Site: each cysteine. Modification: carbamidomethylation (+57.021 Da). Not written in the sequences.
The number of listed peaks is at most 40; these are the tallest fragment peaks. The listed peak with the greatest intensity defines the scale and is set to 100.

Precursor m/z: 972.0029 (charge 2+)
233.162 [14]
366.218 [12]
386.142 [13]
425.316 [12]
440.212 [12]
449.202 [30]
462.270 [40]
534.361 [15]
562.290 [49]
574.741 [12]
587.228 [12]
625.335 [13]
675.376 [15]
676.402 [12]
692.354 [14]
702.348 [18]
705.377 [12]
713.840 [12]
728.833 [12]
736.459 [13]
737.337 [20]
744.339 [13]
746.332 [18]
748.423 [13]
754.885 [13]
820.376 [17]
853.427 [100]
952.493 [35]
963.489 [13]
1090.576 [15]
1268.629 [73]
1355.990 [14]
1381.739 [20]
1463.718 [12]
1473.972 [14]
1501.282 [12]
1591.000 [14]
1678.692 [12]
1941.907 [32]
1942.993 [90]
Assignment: YDAVLITNTVPMYPAFK - very likely
PTMs: none
Molecular formula: C92H139N19O25S
Monoisotopic mass: 1941.9910 Da
Mass error: +0.1 ppm
Neutral mass: 1941.991 Da
Fragment assignments:
m/z 449.202: b4
m/z 462.270: y4
m/z 562.290: b5
m/z 625.335: y5
m/z 675.376: b6
m/z 853.427: y7
m/z 952.493: y8
m/z 963.489: parent-NH3^2
m/z 1090.576: b10
m/z 1268.629: y11
m/z 1463.718: b13-H2O
m/z 1942.993: parent

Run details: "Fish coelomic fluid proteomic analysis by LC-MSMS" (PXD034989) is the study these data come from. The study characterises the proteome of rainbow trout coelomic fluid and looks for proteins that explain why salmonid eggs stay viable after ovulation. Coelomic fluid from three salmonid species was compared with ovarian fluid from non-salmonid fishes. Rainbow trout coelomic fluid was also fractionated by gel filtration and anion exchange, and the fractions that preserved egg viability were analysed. Protease: trypsin. Acquisition was done on timsTOF Pro.